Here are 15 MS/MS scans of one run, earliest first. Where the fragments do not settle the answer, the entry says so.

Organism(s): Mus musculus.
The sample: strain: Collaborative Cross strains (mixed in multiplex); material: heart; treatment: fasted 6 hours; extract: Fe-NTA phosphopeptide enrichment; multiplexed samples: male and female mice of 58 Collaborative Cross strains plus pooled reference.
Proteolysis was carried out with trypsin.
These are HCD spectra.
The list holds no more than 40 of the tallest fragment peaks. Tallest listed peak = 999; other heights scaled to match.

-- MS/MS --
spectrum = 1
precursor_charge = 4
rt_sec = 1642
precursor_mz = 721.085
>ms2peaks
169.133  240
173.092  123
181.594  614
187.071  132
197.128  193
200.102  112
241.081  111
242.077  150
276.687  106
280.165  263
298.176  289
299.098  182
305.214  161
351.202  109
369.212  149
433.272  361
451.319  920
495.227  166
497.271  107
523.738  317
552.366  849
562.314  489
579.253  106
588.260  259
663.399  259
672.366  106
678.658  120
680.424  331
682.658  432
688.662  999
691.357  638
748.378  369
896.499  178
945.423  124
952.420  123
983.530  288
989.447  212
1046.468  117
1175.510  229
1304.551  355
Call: (+304.21)-QEEGGS(+79.97)DGEEPVTAQSSEQTK(+304.21) (0.99)
What each peak is: 169.13 int(PV-CO) | 173.09 int(TA) | 187.07 int(EG) | 197.13 int(PV) | 200.10 int(AQ) | 276.69 y2++ | 280.17 int(PVT-H2O) | 298.18 int(PVT) | 305.21 intact tag | 369.21 int(PVTA) | 433.27 b1 | 451.32 y1 | 497.27 int(PVTAQ) | 552.37 y2 | 562.31 b2 | 663.40 y3-NH3 | 680.42 y3 | 691.36 b3 | 748.38 b4 | 896.50 y5 | 983.53 y6 | 989.45 b7-H3PO4 | 1046.47 b8-H3PO4 | 1175.51 b9-H3PO4 | 1304.55 b10-H3PO4

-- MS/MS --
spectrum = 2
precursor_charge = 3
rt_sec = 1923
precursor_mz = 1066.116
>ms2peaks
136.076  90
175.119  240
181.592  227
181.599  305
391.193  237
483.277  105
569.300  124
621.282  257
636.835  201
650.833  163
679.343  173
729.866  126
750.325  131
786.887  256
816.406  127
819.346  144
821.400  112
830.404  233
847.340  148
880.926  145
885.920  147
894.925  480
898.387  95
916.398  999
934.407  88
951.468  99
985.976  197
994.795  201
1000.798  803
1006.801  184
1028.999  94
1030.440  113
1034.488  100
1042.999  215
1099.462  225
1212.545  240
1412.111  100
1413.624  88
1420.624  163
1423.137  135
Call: (+304.21)-RGPNYTSGYGTNSELS(+79.97)NPS(+79.97)ETESER (0.95)
What each peak is: 136.08 immonium Y | 175.12 y1 | 391.19 y3 | 569.30 b8++ | 621.28 y5 | 650.83 b9++ | 679.34 b10++ | 729.87 b11++ | 750.33 y6 | 786.89 b12++ | 819.35 y7-H3PO4 | 821.40 b13-H2O++ | 830.40 b13++ | 885.92 b14-H2O++ | 894.93 b14++ | 916.40 y8-H3PO4 | 951.47 b15++ | 985.98 b16-H3PO4++ | 1030.44 y9-H3PO4 | 1043.00 b17-H3PO4++

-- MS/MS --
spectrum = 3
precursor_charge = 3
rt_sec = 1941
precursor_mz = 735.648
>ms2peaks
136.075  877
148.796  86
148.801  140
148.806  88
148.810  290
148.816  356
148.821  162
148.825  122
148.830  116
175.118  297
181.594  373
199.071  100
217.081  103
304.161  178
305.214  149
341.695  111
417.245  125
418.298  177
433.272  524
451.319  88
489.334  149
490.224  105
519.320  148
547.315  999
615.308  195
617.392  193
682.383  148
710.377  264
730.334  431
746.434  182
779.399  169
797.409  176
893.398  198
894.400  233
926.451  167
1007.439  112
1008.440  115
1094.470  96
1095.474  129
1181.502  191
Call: (+304.21)-QNYSESSNYDS(+79.97)ELER (0.99)
What each peak is: 136.08 immonium Y | 175.12 y1 | 199.07 int(SE-H2O) | 217.08 int(SE) | 304.16 y2 | 305.21 intact tag | 417.25 y3 | 433.27 b1 | 519.32 a2 | 547.32 b2 | 615.31 y5-H3PO4 | 682.38 a3 | 710.38 b3 | 730.33 y6-H3PO4 | 779.40 b4-H2O | 797.41 b4 | 893.40 y7-H3PO4 | 926.45 b5 | 1007.44 y8-H3PO4 | 1008.44 y8-H3PO4 M+1 | 1094.47 y9-H3PO4 | 1095.47 y9-H3PO4 M+1 | 1181.50 y10-H3PO4

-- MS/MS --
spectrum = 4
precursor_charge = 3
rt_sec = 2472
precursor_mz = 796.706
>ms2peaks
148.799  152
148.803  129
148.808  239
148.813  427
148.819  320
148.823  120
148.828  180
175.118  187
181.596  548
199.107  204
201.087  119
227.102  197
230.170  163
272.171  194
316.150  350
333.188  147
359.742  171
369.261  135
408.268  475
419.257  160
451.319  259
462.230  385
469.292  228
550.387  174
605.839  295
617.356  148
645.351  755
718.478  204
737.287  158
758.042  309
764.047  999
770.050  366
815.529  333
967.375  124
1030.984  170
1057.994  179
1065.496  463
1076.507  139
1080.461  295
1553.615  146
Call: (+304.21)-K(+304.21)MS(+79.97)GTDLTEC(+57.02)DEASR (0.90) or (+304.21)-K(+304.21)MSGT(+79.97)DLTEC(+57.02)DEASR (0.05)
These differ only in where the modification sits.
What each peak is (best match): 175.12 y1 | 333.19 y3 | 369.26 b1++ | 462.23 y4 | 469.29 b3-H3PO4++ | 605.84 b6-H3PO4++ | 737.29 y6 | 764.05 prec-H3PO4+++ | 967.38 y8 | 1080.46 y9 | 1553.62 y14-H3PO4

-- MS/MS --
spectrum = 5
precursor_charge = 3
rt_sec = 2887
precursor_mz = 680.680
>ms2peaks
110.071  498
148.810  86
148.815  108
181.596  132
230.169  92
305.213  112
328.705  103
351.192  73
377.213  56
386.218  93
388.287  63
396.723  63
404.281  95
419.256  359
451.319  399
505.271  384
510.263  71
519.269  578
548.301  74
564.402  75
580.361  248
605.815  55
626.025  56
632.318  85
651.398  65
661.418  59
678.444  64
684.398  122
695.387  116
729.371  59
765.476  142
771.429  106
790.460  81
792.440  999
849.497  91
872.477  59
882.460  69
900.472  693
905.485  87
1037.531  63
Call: (+304.21)-NPS(+79.97)VSEHLPDEK(+304.21) (0.80) or (+304.21)-NPSVS(+79.97)EHLPDEK(+304.21) (0.15)
These differ only in where the modification sits.
What each peak is (best match): 110.07 immonium H | 305.21 intact tag | 396.72 y4++ | 419.26 b1 | 451.32 y1 | 519.27 b7-H3PO4++ | 580.36 y2 | 684.40 b4-H3PO4 | 695.39 y3 | 771.43 b5-H3PO4 | 792.44 y4 | 900.47 b6-H3PO4 | 1037.53 b7-H3PO4

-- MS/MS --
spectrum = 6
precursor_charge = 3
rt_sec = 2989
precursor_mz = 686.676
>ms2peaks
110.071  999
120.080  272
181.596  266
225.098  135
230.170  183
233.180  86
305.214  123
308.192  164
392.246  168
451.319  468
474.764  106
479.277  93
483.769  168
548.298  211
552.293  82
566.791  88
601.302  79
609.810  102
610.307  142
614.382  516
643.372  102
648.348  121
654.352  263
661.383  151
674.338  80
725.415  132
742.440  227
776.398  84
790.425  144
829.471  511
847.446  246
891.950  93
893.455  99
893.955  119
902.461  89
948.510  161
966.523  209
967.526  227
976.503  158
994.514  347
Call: (+304.21)-SSS(+79.97)LEGFHSQYK(+304.21) (0.95)
What each peak is: 110.07 immonium H | 120.08 immonium F | 225.10 int(HS) | 305.21 intact tag | 392.25 b1 | 451.32 y1 | 474.76 y5-H2O++ | 479.28 b2 | 483.77 y5++ | 548.30 b3-H3PO4 | 609.81 b9-H3PO4++ | 610.31 b9-H3PO4++ M+1 | 614.38 y2 | 661.38 b4-H3PO4 | 725.42 y3-NH3 | 742.44 y3 | 790.43 b5-H3PO4 | 829.47 y4 | 847.45 b6-H3PO4 | 966.52 y5 | 967.53 y5 M+1 | 994.51 b7-H3PO4

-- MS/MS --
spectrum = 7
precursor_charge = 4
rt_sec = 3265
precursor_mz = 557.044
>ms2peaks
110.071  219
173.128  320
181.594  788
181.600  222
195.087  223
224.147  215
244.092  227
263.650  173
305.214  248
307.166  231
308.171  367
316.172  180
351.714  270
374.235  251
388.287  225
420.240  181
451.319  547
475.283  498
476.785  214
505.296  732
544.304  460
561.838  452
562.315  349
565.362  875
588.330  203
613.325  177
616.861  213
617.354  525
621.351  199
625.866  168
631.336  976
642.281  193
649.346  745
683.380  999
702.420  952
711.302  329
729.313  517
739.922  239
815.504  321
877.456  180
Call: (+304.21)-S(+79.97)TSSIDQLGHLHNK(+304.21) (0.90) or (+304.21)-ST(+79.97)SSIDQLGHLHNK(+304.21) (0.05)
These differ only in where the modification sits.
What each peak is (best match): 110.07 immonium H | 195.09 int(GH) | 244.09 int(DQ) | 305.21 intact tag | 308.17 int(LGH) | 351.71 y3++ | 451.32 y1 | 475.28 b2-H3PO4 | 476.79 y5++ | 505.30 y6++ | 561.84 y7++ | 562.32 b3-H3PO4 | 565.36 y2 | 617.35 y8-NH3++ | 625.87 y8++ | 642.28 b3-H2O | 649.35 b4-H3PO4 | 683.38 y9++ | 702.42 y3 | 729.31 b4-H2O | 739.92 y10++ | 815.50 y4 | 877.46 b6-H3PO4

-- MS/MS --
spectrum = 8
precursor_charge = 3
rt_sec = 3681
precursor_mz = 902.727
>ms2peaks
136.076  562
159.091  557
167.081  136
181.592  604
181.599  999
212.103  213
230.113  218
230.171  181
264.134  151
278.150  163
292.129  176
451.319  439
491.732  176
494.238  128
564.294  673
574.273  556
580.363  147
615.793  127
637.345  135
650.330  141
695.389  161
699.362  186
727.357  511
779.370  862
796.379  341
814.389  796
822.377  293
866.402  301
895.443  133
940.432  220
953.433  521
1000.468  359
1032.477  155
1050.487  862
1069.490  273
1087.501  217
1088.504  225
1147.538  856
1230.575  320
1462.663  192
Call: (+304.21)-GSDYSWSYQT(+79.97)PPSSPSTTMSR (0.98)
What each peak is: 136.08 immonium Y | 159.09 immonium W | 264.13 int(YQ-CO) | 292.13 int(YQ) | 494.24 y4 | 564.29 b3 | 574.27 y11++ | 615.79 y12-H3PO4++ | 699.36 a4 | 727.36 b4 | 779.37 y7 | 796.38 b5-H2O | 814.39 b5 | 866.40 y8 | 953.43 y9 | 1000.47 b6 | 1032.48 y10-H2O | 1050.49 y10 | 1069.49 b7-H2O | 1087.50 b7 | 1088.50 b7 M+1 | 1147.54 y11 | 1230.58 y12-H3PO4

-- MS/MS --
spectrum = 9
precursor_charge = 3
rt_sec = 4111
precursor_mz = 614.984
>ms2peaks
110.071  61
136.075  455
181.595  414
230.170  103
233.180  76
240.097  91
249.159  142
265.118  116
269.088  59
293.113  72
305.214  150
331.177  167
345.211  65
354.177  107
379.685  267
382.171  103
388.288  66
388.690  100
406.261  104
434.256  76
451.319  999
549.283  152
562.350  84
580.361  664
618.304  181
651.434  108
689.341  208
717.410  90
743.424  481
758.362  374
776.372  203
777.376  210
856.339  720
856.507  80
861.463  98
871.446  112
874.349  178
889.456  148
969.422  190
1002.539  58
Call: (+304.21)-EDS(+79.97)ASLLYEK(+304.21) (0.99)
What each peak is: 136.08 immonium Y | 265.12 int(YE-CO) | 293.11 int(YE) | 305.21 intact tag | 406.26 a1 | 434.26 b1 | 451.32 y1 | 549.28 b2 | 562.35 y2-H2O | 580.36 y2 | 618.30 b3-H3PO4 | 689.34 b4-H3PO4 | 743.42 y3 | 776.37 b5-H3PO4 | 856.34 b5-H2O | 856.51 y4 | 874.35 b5 | 889.46 b6-H3PO4 | 969.42 b6-H2O | 1002.54 b7-H3PO4

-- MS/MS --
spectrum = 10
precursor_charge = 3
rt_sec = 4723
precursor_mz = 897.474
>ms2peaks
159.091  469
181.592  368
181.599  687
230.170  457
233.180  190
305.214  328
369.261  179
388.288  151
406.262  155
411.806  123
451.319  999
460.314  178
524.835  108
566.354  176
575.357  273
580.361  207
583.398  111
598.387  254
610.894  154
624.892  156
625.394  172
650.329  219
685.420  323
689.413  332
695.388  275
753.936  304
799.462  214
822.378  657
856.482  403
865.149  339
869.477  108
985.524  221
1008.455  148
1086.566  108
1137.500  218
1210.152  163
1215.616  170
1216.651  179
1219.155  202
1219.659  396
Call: (+304.21)-K(+304.21)LS(+79.97)ETVEETEGNSFK(+304.21) (0.99)
What each peak is: 305.21 intact tag | 369.26 b1++ | 451.32 y1 | 460.31 b3-H3PO4++ | 524.84 b4-H3PO4++ | 575.36 b5-H3PO4++ | 598.39 y2 | 624.89 b6-H3PO4++ | 625.39 b6-H3PO4++ M+1 | 685.42 y3 | 689.41 b7-H3PO4++ | 753.94 b8-H3PO4++ | 799.46 y4 | 856.48 y5 | 985.52 y6 | 1086.57 y7 | 1215.62 y8

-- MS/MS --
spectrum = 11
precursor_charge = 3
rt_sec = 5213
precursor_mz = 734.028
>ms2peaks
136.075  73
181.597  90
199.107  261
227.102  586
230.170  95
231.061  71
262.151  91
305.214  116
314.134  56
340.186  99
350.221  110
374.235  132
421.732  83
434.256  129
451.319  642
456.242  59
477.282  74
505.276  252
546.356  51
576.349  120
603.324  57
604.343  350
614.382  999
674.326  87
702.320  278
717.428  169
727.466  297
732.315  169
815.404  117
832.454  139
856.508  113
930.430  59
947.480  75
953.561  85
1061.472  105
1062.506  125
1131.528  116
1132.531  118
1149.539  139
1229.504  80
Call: (+304.21)-S(+79.97)MVLDDDSPEIYK(+304.21) (0.99)
What each peak is: 136.08 immonium Y | 199.11 int(PE-CO) | 227.10 int(PE) | 231.06 int(DD) | 305.21 intact tag | 314.13 int(SPE) | 340.19 int(PEI) | 451.32 y1 | 477.28 y5++ | 505.28 b2-H3PO4 | 604.34 b3-H3PO4 | 614.38 y2 | 674.33 a3 | 702.32 b3 | 717.43 b4-H3PO4 | 727.47 y3 | 815.40 b4 | 832.45 b5-H3PO4 | 856.51 y4 | 930.43 b5 | 947.48 b6-H3PO4 | 953.56 y5 | 1062.51 b7-H3PO4 | 1149.54 b8-H3PO4 | 1229.50 b8-H2O

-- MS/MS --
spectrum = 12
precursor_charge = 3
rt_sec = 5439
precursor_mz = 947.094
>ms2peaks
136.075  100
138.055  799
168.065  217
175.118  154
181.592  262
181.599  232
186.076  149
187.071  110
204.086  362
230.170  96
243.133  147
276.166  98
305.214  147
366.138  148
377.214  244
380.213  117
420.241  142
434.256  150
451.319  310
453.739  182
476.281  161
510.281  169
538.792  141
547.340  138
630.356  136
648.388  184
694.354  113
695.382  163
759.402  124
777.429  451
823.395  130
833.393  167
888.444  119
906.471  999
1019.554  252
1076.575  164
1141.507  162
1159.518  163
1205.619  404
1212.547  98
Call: (+304.21)-ELTEELGELEASS(+79.97)DEEAM(+15.99)VTTR (0.50) or (+304.21)-ELTEELGELEAS(+79.97)SDEEAM(+15.99)VTTR (0.45)
These differ only in where the modification sits.
What each peak is (best match): 175.12 y1 | 187.07 int(GE) | 243.13 int(EL) | 276.17 y2 | 305.21 intact tag | 377.21 y3 | 434.26 b1 | 476.28 y4 | 547.34 b2 | 630.36 y6-CH4SO | 648.39 b3 | 694.35 y6 | 759.40 y7-CH4SO | 777.43 b4 | 823.40 y7 | 888.44 y8-CH4SO | 906.47 b5 | 1019.55 b6 | 1076.58 b7 | 1205.62 b8

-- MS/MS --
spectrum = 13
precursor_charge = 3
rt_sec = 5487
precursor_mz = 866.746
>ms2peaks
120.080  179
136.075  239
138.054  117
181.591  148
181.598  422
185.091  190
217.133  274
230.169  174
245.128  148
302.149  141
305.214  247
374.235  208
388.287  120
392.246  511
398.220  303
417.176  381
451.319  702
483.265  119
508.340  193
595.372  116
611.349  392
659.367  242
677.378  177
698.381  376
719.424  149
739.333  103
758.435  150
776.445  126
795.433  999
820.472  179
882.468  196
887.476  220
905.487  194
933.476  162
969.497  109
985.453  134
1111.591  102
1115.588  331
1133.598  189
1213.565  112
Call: (+304.21)-SPS(+79.97)TVELDPFGDSSPSC(+57.02)K(+304.21) (0.55) or (+304.21)-SPST(+79.97)VELDPFGDSSPSC(+57.02)K(+304.21) (0.25) or (+304.21)-S(+79.97)PSTVELDPFGDSSPSC(+57.02)K(+304.21) (0.10)
These differ only in where the modification sits.
What each peak is (best match): 120.08 immonium F | 185.09 int(SP) | 217.13 int(PF-CO) | 245.13 int(PF) | 302.15 int(PFG) | 305.21 intact tag | 392.25 b1 | 398.22 y4++ | 417.18 int(DPFG) | 451.32 y1 | 611.35 y2 | 659.37 b4-H3PO4 | 698.38 y3 | 739.33 b4-H2O | 758.44 b5-H3PO4 | 795.43 y4 | 882.47 y5 | 887.48 b6-H3PO4 | 969.50 y6 | 985.45 b6 | 1115.59 b8-H3PO4 | 1213.57 b8

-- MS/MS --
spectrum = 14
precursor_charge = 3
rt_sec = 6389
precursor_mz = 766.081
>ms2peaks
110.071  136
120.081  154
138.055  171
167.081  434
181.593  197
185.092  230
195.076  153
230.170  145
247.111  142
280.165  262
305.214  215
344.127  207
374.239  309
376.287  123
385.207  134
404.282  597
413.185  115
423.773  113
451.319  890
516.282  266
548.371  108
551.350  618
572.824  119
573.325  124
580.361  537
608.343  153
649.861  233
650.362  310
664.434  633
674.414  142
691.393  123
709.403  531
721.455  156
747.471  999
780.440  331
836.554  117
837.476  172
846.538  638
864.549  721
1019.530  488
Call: (+304.21)-VFLT(+79.97)VPSLSSTAEEK(+304.21) (0.55) or (+304.21)-VFLTVPSLS(+79.97)STAEEK(+304.21) (0.15) or (+304.21)-VFLTVPS(+79.97)LSSTAEEK(+304.21) (0.15) or (+304.21)-VFLTVPSLSS(+79.97)TAEEK(+304.21) (0.10)
These differ only in where the modification sits.
What each peak is (best match): 120.08 immonium F | 167.08 int(PS-H2O) | 185.09 int(PS) | 305.21 intact tag | 376.29 a1 | 385.21 int(PSLS) | 404.28 b1 | 451.32 y1 | 551.35 b2 | 580.36 y2 | 664.43 b3 | 691.39 y3-H2O | 709.40 y3 | 747.47 b4-H3PO4 | 780.44 y4 | 846.54 b5-H3PO4

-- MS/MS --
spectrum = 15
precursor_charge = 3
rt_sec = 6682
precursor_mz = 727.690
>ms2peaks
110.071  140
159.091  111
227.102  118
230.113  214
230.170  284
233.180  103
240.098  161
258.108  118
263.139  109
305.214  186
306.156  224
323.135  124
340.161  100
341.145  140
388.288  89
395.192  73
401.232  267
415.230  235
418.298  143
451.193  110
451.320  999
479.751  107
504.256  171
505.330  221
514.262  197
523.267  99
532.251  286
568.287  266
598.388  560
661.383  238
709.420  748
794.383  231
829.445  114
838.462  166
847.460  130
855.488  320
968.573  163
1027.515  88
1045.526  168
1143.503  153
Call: (+304.21)-LSS(+79.97)SWESLLPEPAHPF (0.45) or (+304.21)-LSSS(+79.97)WESLLPEPAHPF (0.40)
These differ only in where the modification sits.
What each peak is (best match): 110.07 immonium H | 159.09 immonium W | 263.14 y2 | 305.21 intact tag | 306.16 int(PAH) | 340.16 y6-H2O++ | 395.19 int(PEPA) | 418.30 b1 | 505.33 b2 | 532.25 int(PEPAH) | 568.29 y5 | 661.38 b4-H3PO4 | 794.38 y7 | 847.46 b5-H3PO4 | 1143.50 b7-H2O